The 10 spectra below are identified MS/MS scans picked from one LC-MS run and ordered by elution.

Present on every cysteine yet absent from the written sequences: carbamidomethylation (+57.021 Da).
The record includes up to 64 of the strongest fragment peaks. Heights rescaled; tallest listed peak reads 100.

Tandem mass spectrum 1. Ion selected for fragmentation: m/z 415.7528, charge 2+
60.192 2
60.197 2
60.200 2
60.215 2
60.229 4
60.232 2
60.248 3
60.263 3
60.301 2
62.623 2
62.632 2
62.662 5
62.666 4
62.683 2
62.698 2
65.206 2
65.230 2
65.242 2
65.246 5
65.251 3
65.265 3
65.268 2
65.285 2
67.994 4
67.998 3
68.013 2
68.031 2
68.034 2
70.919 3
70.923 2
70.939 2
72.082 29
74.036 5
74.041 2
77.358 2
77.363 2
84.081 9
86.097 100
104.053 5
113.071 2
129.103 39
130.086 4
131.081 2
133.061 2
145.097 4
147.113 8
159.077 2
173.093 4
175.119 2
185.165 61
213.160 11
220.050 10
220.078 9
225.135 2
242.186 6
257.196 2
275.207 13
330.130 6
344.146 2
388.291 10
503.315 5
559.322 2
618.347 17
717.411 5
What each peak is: 147.113: y1 +K; 275.207: y2 +K; 388.291: y3 +I; 503.315: y4 +D; 618.347: y5 +D; 717.411: y6 +V; 213.160: b2 +LV; 129.103: y1-H2O; 130.086: y1-NH3; 257.196: y2-H2O; 185.165: a2; 242.186: internal-IK; 330.130: internal-VDD; 344.146: internal-DDI; 72.082: imm(V); 84.081: imm(K-NH3); 86.097: imm(L/I)
Putative IDs:
1. LVDDIKK [99%]
Mods: none; Chemical formula: C37H67N9O12; Precursor mass error: +0.2 ppm; Cleavages seen: 6 of 6; From protein: IP15859p (Dmel\CG33170, Q29QY7); Species: Drosophila melanogaster; Precursor neutral mass: 829.491 Da

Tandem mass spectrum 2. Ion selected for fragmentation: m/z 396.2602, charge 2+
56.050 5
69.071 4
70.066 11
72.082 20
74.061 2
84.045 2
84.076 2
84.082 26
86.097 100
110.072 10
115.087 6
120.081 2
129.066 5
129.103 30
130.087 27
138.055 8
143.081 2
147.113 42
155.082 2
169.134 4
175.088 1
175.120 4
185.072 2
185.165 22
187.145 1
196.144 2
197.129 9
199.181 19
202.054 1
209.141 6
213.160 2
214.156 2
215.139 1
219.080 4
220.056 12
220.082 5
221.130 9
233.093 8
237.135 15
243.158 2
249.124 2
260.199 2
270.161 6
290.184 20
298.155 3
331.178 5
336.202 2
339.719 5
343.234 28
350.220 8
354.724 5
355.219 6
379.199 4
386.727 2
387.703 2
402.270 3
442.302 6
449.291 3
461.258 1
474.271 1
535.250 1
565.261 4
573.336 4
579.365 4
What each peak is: 147.113: y1 +K; 343.234: y3 +PV; 442.302: y4 +V; 579.365: y5 +H; 290.184: y5 2+; 339.719: y6 2+ +V; 213.160: b2 +IV; 350.220: b3 +H; 449.291: b4 +V; 129.103: y1-H2O; 130.087: y1-NH3; 185.165: a2; 169.134: internal-VP-CO; 197.129: internal-VP; 209.141: internal-VH-CO; 237.135: internal-VH; 336.202: internal-VHV; 70.066: imm(P); 72.082: imm(V); 84.082: imm(K-NH3); 86.097: imm(L/I); 110.072: imm(H)
Putative IDs:
1. IVHVPVK [98%]
Mods: none; Chemical formula: C38H66N10O8; Precursor mass error: -0.8 ppm; Cleavages seen: 5 of 6; From protein: RH04334p (Vajk2, Q8SZM2); Species: Drosophila melanogaster; Precursor neutral mass: 790.506 Da

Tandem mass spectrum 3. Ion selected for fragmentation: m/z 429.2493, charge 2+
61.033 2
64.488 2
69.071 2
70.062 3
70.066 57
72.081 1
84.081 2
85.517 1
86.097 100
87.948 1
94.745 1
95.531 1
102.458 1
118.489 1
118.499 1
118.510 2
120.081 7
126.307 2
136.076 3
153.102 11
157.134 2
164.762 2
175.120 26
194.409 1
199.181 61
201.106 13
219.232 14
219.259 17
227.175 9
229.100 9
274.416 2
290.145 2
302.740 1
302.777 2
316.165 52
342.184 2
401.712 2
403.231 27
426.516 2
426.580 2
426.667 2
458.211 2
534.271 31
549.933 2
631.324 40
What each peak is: 175.120: y1 +R; 290.145: y2 +D; 403.231: y3 +L; 534.271: y4 +M; 631.324: y5 +P; 316.165: y5 2+; 227.175: b2 +II; 199.181: a2; 201.106: internal-PM-CO; 229.100: internal-PM; 342.184: internal-IPM; 70.066: imm(P); 86.097: imm(L/I)
Putative IDs:
1. IIPMLDR [95%]
Mods: none; Chemical formula: C38H68N10O10S; Precursor mass error: -0.0 ppm; Cleavages seen: 5 of 6; Precursor neutral mass: 856.484 Da

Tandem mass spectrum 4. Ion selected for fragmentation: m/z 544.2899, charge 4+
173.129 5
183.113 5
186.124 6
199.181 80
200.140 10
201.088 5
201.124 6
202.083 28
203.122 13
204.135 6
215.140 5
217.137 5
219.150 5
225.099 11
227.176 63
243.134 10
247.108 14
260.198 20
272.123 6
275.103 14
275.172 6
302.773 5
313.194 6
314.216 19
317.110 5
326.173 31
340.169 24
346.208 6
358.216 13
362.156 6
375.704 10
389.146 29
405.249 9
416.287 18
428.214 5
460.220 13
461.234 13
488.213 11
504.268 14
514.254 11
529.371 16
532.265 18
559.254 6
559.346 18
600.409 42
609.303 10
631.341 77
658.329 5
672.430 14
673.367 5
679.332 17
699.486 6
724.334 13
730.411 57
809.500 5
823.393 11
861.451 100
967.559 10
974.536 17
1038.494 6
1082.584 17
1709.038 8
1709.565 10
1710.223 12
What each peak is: 260.198: y2 +LK; 559.346: y5 +AEV; 672.430: y6 +L; 405.249: y7 2+ +H; 967.559: y9 +GT; 1082.584: y10 +D; 532.265: b5; 679.332: b6 +F; 340.169: b6 2+; 514.254: b5-H2O; 504.268: a5
Putative IDs:
1. GLHSHFVSNIDGTHLAEVLK [90%]
Mods: none; Chemical formula: C97H152N28O29; Precursor mass error: +1.1 ppm; Cleavages seen: 8 of 19; From protein: Glucose-6-phosphate isomerase (Pgi, P52029); Species: Drosophila melanogaster; Precursor neutral mass: 2173.130 Da

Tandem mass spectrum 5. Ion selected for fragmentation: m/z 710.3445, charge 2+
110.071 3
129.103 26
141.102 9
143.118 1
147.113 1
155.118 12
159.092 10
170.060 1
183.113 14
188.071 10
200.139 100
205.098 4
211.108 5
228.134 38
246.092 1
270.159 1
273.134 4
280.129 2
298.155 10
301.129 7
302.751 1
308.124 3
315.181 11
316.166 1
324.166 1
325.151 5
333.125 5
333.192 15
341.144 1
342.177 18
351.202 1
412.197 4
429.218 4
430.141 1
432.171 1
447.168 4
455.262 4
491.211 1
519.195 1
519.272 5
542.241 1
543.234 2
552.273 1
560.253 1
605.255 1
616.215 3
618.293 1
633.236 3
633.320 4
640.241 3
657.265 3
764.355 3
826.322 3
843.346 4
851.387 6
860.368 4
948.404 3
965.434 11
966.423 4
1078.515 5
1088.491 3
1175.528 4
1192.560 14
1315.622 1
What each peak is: 205.098: y1 +W; 333.192: y2 +K; 519.272: y3 +W; 633.320: y4 +N; 764.355: y5 +M; 851.387: y6 +S; 965.434: y7 +N; 1078.515: y8 +L; 1192.560: y9 +N; 228.134: b2 +NI; 342.177: b3 +N; 455.262: b4 +L; 315.181: y2-H2O; 316.166: y2-NH3; 948.404: y7-NH3; 1175.528: y9-NH3; 211.108: b2-NH3; 324.166: b3-H2O; 325.151: b3-NH3; 552.273: b5-NH3; 200.139: a2; 246.092: internal-MN; 273.134: internal-NW-CO; 301.129: internal-NW; 333.125: internal-NSM; 432.171: internal-MNW; 447.168: internal-NSMN; 159.092: imm(W)
Putative IDs:
1. NINLNSMNWKW [99%]
Mods: none; Chemical formula: C64H94N18O17S; Precursor mass error: -1.4 ppm; Cleavages seen: 9 of 10; From protein: ATP synthase protein 8 (mt:ATPase8, P84345); Species: Drosophila melanogaster; Precursor neutral mass: 1418.674 Da

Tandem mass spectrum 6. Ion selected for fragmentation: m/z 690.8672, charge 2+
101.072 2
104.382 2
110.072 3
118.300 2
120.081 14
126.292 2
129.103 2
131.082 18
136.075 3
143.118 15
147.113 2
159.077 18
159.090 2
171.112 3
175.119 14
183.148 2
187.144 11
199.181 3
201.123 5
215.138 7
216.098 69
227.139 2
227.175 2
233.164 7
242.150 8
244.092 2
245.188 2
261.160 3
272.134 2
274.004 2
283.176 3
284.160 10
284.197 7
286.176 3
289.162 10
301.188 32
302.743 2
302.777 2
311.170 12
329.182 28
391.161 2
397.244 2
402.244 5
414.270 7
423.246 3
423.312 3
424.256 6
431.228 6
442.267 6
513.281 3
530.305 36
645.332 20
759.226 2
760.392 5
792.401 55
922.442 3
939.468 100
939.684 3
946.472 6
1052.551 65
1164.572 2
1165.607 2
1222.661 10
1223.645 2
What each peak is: 175.119: y1 +R; 289.162: y2 +N; 402.244: y3 +I; 530.305: y4 +Q; 645.332: y5 +D; 792.401: y6 +F; 939.468: y7 +F; 1052.551: y8 +L; 1222.661: y10 +GL; 159.077: b2 +SA; 216.098: b3 +G; 329.182: b4 +L; 442.267: b5 +L; 272.134: y2-NH3; 513.281: y4-NH3; 922.442: y7-NH3; 311.170: b4-H2O; 424.256: b5-H2O; 131.082: a2; 301.188: a4; 414.270: a5; 143.118: internal-GL-CO; 171.112: internal-GL; 199.181: internal-LL-CO; 227.175: internal-LL; 233.164: internal-LF-CO; 242.150: internal-QI; 244.092: internal-DQ; 261.160: internal-LF; 284.197: internal-GLL; 391.161: internal-FDQ; 101.072: imm(Q); 120.081: imm(F)
Putative IDs:
1. SAGLLFFDQINR [99%]
Mods: none; Chemical formula: C63H97N17O18; Precursor mass error: +0.1 ppm; Cleavages seen: 10 of 11; From protein: Endonuclease (EndoG, Q7JXB9); Species: Drosophila melanogaster; Precursor neutral mass: 1379.720 Da

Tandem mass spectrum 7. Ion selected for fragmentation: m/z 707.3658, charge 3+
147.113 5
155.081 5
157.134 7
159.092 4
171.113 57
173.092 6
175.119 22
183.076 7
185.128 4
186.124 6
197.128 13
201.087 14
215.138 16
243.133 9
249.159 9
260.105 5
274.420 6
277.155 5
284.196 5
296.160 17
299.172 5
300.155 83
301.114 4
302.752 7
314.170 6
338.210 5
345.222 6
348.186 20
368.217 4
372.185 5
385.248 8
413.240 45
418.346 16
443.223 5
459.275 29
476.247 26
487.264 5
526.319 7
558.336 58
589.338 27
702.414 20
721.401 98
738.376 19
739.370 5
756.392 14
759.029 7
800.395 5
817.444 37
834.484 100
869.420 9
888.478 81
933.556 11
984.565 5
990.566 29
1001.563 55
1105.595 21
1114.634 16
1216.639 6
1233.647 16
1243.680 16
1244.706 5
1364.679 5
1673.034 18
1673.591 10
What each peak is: 175.119: y1 +R; 345.222: y3 +GI; 459.275: y4 +N; 558.336: y5 +V; 721.401: y6 +Y; 834.484: y7 +L; 933.556: y8 +V; 990.566: y9 +G; 1105.595: y10 +D; 1233.647: y11 +Q; 1364.679: y12 +M; 201.087: b2 +EA; 314.170: b3 +L; 756.392: b8; 817.444: y7-NH3; 1216.639: y11-NH3; 183.076: b2-H2O; 296.160: b3-H2O; 738.376: b8-H2O; 739.370: b8-NH3; 869.420: b9-H2O; 173.092: a2; 157.134: internal-AL-CO; 185.128: internal-AL; 249.159: internal-LY-CO; 260.105: internal-MQ; 277.155: internal-LY; 301.114: internal-QDG; 372.185: internal-GTNV
Putative IDs:
1. EALAGTNVMQDGVLYVNGIR [99%]
Mods: none; Chemical formula: C91H150N26O30S; Precursor mass error: +1.1 ppm; Cleavages seen: 13 of 19; From protein: Limpet, isoform K (Lmpt, Q7KUQ6); Species: Drosophila melanogaster; Precursor neutral mass: 2119.076 Da
Likely also present: AVEILADIIQNSK (2+), giving 147.113: y1; 171.113: b2; 300.155: b3; 348.186: y3; 413.240: b4; 476.247: y4; 526.319: b5; 702.414: y6; 888.478: y8; 1001.563: y9; 1243.680: y11

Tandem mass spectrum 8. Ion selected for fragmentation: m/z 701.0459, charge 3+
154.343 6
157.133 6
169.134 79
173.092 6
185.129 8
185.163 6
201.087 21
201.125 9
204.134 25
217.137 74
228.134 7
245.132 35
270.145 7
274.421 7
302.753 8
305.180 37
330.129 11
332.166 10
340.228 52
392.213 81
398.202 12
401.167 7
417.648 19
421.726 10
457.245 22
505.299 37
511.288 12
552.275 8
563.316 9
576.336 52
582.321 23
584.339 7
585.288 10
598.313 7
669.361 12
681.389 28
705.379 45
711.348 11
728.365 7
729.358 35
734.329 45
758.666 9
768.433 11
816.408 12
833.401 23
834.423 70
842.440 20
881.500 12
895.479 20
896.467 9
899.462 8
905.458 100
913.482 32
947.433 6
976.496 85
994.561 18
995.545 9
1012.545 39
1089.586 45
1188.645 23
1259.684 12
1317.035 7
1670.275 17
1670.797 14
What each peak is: 204.134: y2 +GK; 305.180: y3 +T; 392.213: y4 +S; 505.299: y5 +L; 576.336: y6 +A; 705.379: y7 +E; 834.423: y8 +E; 905.458: y9 +A; 976.496: y10 +A; 1089.586: y11 +L; 1188.645: y12 +V; 1259.684: y13 +A; 245.132: b2 +LM; 332.166: b3 +S; 729.358: b7; 842.440: b8 +L; 913.482: b9 +A; 1012.545: b10 +V; 816.408: y8-H2O; 711.348: b7-H2O; 895.479: b9-H2O; 217.137: a2; 157.133: internal-LA-CO; 173.092: internal-AT; 185.129: internal-LA; 201.087: internal-AE; 201.125: internal-LS; 270.145: internal-PAT; 330.129: internal-AEE; 398.202: internal-PATQ; 401.167: internal-AAEE; 511.288: internal-PATQL; 582.321: internal-PATQLA
Putative IDs:
1. LMSPATQLAVLAAEEALSTGK [99%]
Mods: none; Chemical formula: C91H157N23O31S; Precursor mass error: +1.1 ppm; Cleavages seen: 15 of 20; Precursor neutral mass: 2100.116 Da

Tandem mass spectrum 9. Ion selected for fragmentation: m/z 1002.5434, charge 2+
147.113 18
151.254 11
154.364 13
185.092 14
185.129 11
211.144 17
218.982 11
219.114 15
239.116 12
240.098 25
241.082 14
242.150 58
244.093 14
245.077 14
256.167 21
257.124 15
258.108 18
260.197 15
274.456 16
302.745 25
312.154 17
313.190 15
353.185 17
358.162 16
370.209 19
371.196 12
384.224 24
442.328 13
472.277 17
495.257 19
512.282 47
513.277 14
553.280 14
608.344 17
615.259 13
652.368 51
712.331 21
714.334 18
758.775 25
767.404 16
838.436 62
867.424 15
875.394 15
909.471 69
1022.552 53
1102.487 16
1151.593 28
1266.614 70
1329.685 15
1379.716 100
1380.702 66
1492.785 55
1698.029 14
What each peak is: 147.113: y1 +K; 260.197: y2 +L; 652.368: y5 +YQT; 767.404: y6 +D; 838.436: y7 +A; 909.471: y8 +A; 1022.552: y9 +I; 1151.593: y10 +E; 1266.614: y11 +D; 1379.716: y12 +L; 1492.785: y13 +I; 256.167: b3 +AAL; 384.224: b4 +Q; 512.282: b5 +Q; 472.277: y4-NH3; 495.257: b5-NH3; 608.344: b6-NH3; 185.129: internal-AL; 242.150: internal-LQ; 245.077: internal-DE; 257.124: internal-QQ; 258.108: internal-AAD; 358.162: internal-LDE; 370.209: internal-LQQ; 371.196: internal-IAAD
Putative IDs:
1. AALQQILDEIAADYQTLK [90%]
Mods: none; Chemical formula: C89H146N22O30; Precursor mass error: +7.3 ppm; Cleavages seen: 13 of 17; From protein: Muscle-specific protein 300 kDa (Msp300, M9MRD1); Species: Drosophila melanogaster; Precursor neutral mass: 2003.072 Da

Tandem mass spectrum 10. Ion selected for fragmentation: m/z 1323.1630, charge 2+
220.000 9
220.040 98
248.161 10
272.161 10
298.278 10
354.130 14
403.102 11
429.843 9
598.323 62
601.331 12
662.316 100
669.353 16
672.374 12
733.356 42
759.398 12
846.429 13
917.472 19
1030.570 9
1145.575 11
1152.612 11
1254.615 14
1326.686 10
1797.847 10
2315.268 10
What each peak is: 662.316: y6; 733.356: y7 +A; 846.429: y8 +L; 917.472: y9 +A; 1030.570: y10 +I; 1145.575: y11 +D; 1797.847: y17; 272.161: b3 +TGL; 669.353: y7-CH4SO; 601.331: b6-H2O; 672.374: b7-H2O; 759.398: b8-H2O
Putative IDs:
1. TGLYLAASASAEFFADIALAPM[Oxidation]EAAK [90%]
Mods: oxidation on M22; Chemical formula: C120H185N27O38S; Precursor mass error: +0.8 ppm; Cleavages seen: 8 of 25; From protein: Phosphate carrier protein, mitochondrial (Mpcp1, Q7JUS9); Species: Drosophila melanogaster; Precursor neutral mass: 2644.311 Da

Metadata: The sample was taken from Drosophila melanogaster. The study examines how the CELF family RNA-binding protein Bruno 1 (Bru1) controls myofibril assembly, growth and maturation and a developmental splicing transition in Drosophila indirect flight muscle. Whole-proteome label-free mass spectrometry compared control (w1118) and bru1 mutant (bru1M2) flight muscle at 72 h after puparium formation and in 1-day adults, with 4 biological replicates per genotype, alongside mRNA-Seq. The sample: material: flight muscle. The peptides result from digestion with trypsin. The fragmentation method was HCD, and the measurements were made on Q Exactive HF.